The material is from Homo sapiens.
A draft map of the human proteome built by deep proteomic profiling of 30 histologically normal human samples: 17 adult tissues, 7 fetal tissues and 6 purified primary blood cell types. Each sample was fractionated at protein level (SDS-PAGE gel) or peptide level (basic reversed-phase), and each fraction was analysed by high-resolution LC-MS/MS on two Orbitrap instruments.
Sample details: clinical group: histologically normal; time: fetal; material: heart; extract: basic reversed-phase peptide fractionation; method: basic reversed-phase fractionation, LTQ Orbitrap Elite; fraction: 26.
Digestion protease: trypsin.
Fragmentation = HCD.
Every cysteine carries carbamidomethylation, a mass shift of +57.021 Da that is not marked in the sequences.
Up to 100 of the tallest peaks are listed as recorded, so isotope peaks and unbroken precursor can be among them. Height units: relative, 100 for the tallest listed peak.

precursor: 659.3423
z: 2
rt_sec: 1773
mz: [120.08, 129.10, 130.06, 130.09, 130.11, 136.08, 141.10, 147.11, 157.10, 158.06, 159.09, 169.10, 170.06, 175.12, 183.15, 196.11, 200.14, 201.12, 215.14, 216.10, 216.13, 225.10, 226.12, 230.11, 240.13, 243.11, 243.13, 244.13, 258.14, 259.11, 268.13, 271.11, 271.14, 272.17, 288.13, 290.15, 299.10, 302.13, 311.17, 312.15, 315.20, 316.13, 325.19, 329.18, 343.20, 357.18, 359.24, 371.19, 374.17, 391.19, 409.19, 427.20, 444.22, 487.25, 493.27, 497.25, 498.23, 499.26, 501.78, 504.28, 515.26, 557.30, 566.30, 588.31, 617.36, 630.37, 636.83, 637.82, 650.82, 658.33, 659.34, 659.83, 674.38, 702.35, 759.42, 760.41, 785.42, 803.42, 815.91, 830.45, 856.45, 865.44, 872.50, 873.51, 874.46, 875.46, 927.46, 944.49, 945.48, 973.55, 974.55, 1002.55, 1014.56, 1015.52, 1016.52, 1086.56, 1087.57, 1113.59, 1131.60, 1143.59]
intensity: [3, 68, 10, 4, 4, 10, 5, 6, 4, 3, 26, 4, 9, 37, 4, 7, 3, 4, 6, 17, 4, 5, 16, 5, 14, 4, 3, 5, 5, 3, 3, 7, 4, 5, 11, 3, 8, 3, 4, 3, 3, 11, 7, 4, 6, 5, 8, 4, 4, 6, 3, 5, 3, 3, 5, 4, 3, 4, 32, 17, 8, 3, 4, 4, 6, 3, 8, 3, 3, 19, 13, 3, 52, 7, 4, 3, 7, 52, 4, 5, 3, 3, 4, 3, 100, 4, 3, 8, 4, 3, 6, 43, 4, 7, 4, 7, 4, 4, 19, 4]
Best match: WEKAEGILTDR 0.99
Modifications: none; Elemental formula: C58H92N16O19; Calculated mass: 1316.6725 Da; Precursor error: -1.8 ppm; From protein: Titin (TTN, Q8WZ42); Location: 26068-26078; Species: Homo sapiens; Order not fixed by the main ion series: none
Marked peaks:
- y8, 874.46
- y7, 803.42
- y6, 674.38
- y9, 1002.55
- y1, 175.12
- y9(2+), 501.78
- immonium W, 159.09
- y10, 1131.60
- y4, 504.28
- EK-H2O internal, 240.13
- prec(2+), 659.34
- b2, 316.13
- a2, 288.13
- b4, 515.26
- y7-H2O, 785.42
- y3, 391.19
- y5, 617.36
- LT internal, 215.14
- EK internal, 258.14
- b3-NH3, 427.20
- y9-NH3(2+), 493.27
- AEGI internal, 371.19
- y6-NH3(2+), 329.18
- y10-H2O, 1113.59
- y10(2+), 566.30
- b4-H2O, 497.25
- y3-NH3, 374.17
- y8 iso1, 875.46
- y10-H2O(2+), 557.30
- y8-H2O, 856.45
- b3, 444.22
- prec-NH3(2+), 650.82
- y2, 290.15
- y4-NH3, 487.25
- KA internal, 200.14
- b4-NH3, 498.23